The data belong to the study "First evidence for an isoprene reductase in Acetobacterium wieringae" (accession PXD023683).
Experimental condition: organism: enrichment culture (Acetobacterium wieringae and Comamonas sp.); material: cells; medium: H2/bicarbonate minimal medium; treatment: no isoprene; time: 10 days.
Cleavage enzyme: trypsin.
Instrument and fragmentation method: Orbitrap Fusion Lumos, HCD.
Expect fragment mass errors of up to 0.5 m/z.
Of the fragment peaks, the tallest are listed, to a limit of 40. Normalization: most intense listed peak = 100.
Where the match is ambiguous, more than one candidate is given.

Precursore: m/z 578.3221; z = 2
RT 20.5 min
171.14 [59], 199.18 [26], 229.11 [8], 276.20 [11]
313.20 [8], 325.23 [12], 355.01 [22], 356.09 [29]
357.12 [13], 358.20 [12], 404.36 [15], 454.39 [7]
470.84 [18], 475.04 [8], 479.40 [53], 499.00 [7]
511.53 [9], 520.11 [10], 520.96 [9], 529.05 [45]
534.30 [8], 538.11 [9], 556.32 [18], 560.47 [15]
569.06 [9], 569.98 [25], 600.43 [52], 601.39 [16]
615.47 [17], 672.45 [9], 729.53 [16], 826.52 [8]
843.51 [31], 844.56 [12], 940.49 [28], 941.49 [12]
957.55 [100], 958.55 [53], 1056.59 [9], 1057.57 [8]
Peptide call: VVNNEPVKEK
Confidence: very strong
Lower-ranked matches: none
Mods: none; Bonds covered: 7 of 9; Order not shown by the fragments: P6-V7, E9-K10
Marked peaks:
ion	m/z
y2	276.20
y3	404.36
y5	600.43
y6	729.53
y7	843.51
y8	957.55
y8^2	479.40
y9	1056.59
y9^2	529.05
b2	199.18
b3	313.20
b5	556.32
y7-NH3	826.52
y8-NH3	940.49
a2	171.14
y5+i	601.39
y7+i	844.56
y8-NH3+i	941.49
y8+i	958.55
y9+i	1057.57